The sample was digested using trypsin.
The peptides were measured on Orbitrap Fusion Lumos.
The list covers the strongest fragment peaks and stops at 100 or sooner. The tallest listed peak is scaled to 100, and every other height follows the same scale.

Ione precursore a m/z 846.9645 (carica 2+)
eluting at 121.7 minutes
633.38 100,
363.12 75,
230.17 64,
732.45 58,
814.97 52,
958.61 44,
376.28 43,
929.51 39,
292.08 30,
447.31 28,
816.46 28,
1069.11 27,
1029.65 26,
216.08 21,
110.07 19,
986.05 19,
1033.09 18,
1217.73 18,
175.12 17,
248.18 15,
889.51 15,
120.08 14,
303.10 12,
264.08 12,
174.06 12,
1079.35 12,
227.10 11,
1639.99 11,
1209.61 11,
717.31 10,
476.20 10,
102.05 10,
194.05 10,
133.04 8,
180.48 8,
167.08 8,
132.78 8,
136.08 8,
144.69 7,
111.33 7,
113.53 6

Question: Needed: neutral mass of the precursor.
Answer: 1691.914 Da [(m/z − 1.00728) × 2].

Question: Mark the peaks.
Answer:
376.28,y1
447.31,y2
633.38,y4
732.45,y5
958.61,y7
1029.65,y8
1217.73,y10
292.08,b2
363.12,b3
476.20,b4
717.31,b7-H2O
133.04,a1
264.08,a2
102.05,imm E
230.17,cleaved tag

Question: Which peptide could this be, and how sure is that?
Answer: C(cam)MALSTAILVGEAK(tmt)
Confidence: almost certain
Close rivals: none

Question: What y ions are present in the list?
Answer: y1, y2, y4, y5, y7, y8 and y10.

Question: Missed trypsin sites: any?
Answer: No, none.